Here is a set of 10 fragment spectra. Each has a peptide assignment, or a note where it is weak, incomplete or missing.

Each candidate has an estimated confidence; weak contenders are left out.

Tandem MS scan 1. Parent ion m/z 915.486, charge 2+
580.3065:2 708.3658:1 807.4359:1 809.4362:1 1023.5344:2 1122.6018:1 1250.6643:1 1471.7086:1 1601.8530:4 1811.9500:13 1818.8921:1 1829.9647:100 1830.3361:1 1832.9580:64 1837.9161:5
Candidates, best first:
- EVHK(hib)QVVDSAYEVIK	40%
Fragment annotation: 809.4362 (y7) | 1023.5344 (y9) | 1122.6018 (y10) | 1250.6643 (y11) | 1601.8530 (y13) | 580.3065 (b4) | 708.3658 (b5) | 807.4359 (b6) | 1471.7086 (b12) | 1829.9647 (precursor)

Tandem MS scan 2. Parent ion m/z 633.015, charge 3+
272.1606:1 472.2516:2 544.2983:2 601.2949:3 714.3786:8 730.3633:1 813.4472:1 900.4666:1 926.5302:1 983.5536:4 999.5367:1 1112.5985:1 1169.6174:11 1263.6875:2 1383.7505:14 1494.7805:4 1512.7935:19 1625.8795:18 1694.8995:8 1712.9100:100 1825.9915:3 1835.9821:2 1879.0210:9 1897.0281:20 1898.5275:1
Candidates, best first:
- AISLEK(hib)GEGLVLEHSTK	90%
Calculated monoisotopic mass: 1896.0204 Da
Bond coverage: 13 of 16
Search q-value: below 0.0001
Fragment annotation: 472.2516 (y4) | 601.2949 (y5) | 714.3786 (y6) | 813.4472 (y7) | 926.5302 (y8) | 983.5536 (y9) | 1112.5985 (y10) | 1169.6174 (y11) | 1383.7505 (y12) | 1512.7935 (y13) | 1625.8795 (y14) | 1712.9100 (y15) | 1825.9915 (y16) | 272.1606 (b3) | 1494.7805 (y13-H2O) | 1694.8995 (y15-H2O) | 1897.0281 (precursor) | 544.2983 (int(SLEK(hib)))

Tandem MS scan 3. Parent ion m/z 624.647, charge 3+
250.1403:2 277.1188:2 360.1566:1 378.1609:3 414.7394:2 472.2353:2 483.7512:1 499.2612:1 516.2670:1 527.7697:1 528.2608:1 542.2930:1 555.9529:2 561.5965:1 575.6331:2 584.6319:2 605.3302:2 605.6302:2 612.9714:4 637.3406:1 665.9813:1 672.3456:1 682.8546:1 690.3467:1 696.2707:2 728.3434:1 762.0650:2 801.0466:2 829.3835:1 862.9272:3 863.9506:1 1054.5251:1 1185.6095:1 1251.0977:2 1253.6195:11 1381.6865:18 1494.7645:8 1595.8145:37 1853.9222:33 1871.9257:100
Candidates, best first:
- FETLQAQAGK(hib)HGDDLR	35%
Fragment annotation: 1054.5251 (y9) | 527.7697 (y9^2) | 1253.6195 (y11) | 1381.6865 (y12) | 1494.7645 (y13) | 1595.8145 (y14) | 862.9272 (y15^2) | 277.1188 (b2) | 378.1609 (b3) | 690.3467 (b6) | 360.1566 (b3-H2O) | 672.3456 (b6-H2O) | 1871.9257 (precursor)

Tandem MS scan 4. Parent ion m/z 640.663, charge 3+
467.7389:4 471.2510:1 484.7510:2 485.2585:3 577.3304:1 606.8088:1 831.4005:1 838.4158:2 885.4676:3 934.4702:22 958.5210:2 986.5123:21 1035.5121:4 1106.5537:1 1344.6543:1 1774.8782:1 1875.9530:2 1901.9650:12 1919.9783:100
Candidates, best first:
- LK(hib)DQDKATPEMVSMLK	20%
- LKDQDK(hib)ATPEMVSMLK	20%
These differ only in where the modification sits.
Fragment annotation (top candidate): 577.3304 (y5) | 934.4702 (y8) | 467.7389 (y8^2) | 1035.5121 (y9) | 1106.5537 (y10) | 885.4676 (b7) | 986.5123 (b8) | 606.8088 (b10^2) | 484.7510 (b8-H2O^2) | 958.5210 (a8) | 1919.9783 (precursor)

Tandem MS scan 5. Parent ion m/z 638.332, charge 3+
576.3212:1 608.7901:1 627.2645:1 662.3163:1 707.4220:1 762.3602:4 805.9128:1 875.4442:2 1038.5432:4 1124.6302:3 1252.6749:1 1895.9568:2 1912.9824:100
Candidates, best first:
- LK(hib)NKHEAMITDLEER	20%
- LKNK(hib)HEAMITDLEER	20%
These differ only in where the modification sits.
Fragment annotation (top candidate): 762.3602 (y6) | 875.4442 (y7) | 707.4220 (b5) | 1038.5432 (b8) | 576.3212 (b9^2) | 1252.6749 (b10) | 1912.9824 (precursor)

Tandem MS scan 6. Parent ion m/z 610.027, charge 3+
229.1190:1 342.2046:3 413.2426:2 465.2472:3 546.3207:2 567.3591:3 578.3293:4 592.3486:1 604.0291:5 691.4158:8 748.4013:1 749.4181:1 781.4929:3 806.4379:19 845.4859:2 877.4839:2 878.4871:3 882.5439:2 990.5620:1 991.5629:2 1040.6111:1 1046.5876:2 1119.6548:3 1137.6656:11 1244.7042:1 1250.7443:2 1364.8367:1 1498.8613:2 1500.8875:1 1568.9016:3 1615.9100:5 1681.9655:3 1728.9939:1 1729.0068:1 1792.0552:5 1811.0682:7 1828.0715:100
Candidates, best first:
- VLDHLIPGTTK(hib)VHALK	90%
Calculated monoisotopic mass: 1827.0618 Da
Bond coverage: 14 of 15
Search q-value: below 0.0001
Fragment annotation: 567.3591 (y5) | 781.4929 (y6) | 882.5439 (y7) | 1040.6111 (y9) | 1137.6656 (y10) | 1250.7443 (y11) | 1500.8875 (y13) | 1615.9100 (y14) | 1729.0068 (y15) | 465.2472 (b4) | 578.3293 (b5) | 691.4158 (b6) | 845.4859 (b8) | 749.4181 (b13^2) | 1568.9016 (b14) | 1681.9655 (b15) | 1119.6548 (y10-H2O) | 1244.7042 (b11-NH3) | 604.0291 (precursor-H2O^3) | 1828.0715 (precursor)

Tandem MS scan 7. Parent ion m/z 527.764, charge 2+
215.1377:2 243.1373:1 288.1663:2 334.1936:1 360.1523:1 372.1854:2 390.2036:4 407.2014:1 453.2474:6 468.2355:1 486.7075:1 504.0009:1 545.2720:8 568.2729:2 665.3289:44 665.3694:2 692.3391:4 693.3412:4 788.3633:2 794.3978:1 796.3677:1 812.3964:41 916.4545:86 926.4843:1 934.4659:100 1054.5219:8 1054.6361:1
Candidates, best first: none found

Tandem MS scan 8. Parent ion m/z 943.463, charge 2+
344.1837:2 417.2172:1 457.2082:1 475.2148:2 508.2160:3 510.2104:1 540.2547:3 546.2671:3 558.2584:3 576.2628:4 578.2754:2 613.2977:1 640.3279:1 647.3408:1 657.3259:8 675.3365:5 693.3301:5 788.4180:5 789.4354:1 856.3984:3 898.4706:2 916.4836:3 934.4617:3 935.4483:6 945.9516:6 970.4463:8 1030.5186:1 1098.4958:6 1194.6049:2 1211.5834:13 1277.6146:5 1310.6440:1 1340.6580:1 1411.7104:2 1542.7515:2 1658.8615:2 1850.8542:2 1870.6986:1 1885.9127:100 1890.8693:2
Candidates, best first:
- EK(hib)MTVLQNYFEQNR	80%
Fragment annotation: 417.2172 (y3) | 546.2671 (y4) | 693.3301 (y5) | 856.3984 (y6) | 970.4463 (y7) | 1098.4958 (y8) | 1211.5834 (y9) | 1310.6440 (y10) | 1411.7104 (y11) | 1542.7515 (y12) | 344.1837 (b2) | 475.2148 (b3) | 576.2628 (b4) | 675.3365 (b5) | 788.4180 (b6) | 916.4836 (b7) | 1030.5186 (b8) | 1340.6580 (b10) | 457.2082 (b3-H2O) | 558.2584 (b4-H2O) | 657.3259 (b5-H2O) | 898.4706 (b7-H2O) | 647.3408 (a5) | 934.4617 (precursor-H2O^2) | 1885.9127 (precursor)

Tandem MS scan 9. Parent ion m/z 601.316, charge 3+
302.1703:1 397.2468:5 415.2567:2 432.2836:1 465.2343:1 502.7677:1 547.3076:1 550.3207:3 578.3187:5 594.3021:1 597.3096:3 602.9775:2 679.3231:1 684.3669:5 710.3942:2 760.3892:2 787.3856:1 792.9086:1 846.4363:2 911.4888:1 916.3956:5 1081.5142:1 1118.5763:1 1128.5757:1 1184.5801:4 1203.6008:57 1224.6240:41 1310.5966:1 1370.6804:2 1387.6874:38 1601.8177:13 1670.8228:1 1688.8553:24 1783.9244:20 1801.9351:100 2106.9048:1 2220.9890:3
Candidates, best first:
- LSK(hib)YPSENLHDAITK	90%
Calculated monoisotopic mass: 1800.9258 Da
Bond coverage: 8 of 14
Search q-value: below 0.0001
Fragment annotation: 432.2836 (y4) | 547.3076 (y5) | 684.3669 (y6) | 911.4888 (y8) | 1224.6240 (y11) | 1387.6874 (y12) | 1601.8177 (y13) | 1688.8553 (y14) | 415.2567 (b3) | 578.3187 (b4) | 1118.5763 (b9) | 792.9086 (y13-NH3^2) | 1670.8228 (y14-H2O) | 397.2468 (b3-H2O) | 550.3207 (a4) | 1801.9351 (precursor) | 465.2343 (int(SK(hib)Y))

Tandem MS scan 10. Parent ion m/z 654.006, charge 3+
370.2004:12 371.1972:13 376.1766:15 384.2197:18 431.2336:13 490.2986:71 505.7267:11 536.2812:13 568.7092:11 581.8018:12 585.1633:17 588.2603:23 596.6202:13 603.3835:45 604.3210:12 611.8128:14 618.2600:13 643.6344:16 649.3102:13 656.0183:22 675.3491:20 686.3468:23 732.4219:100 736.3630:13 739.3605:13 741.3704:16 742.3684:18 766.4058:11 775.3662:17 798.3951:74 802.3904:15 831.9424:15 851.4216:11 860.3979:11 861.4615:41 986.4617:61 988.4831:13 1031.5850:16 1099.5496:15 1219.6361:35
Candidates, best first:
- VAGALAEEGMGLEEITK(hib)R	90%
Calculated monoisotopic mass: 1958.9983 Da
Bond coverage: 9 of 17
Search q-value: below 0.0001
Fragment annotation: 490.2986 (y3) | 603.3835 (y4) | 732.4219 (y5) | 861.4615 (y6) | 431.2336 (y6^2) | 1031.5850 (y8) | 581.8018 (y9^2) | 1219.6361 (y10) | 739.3605 (y12^2) | 741.3704 (b8) | 798.3951 (b9) | 986.4617 (b11) | 1099.5496 (b12)

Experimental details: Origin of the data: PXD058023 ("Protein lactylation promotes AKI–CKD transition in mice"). Organism: Mus musculus. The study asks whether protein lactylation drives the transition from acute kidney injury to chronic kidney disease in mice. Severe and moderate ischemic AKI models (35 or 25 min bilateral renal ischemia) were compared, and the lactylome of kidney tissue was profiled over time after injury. Digestion: trypsin. The peptides were measured on timsTOF Pro. Peaks come from MaxQuant's processed lists, in which most multiply charged fragments are given as 1+.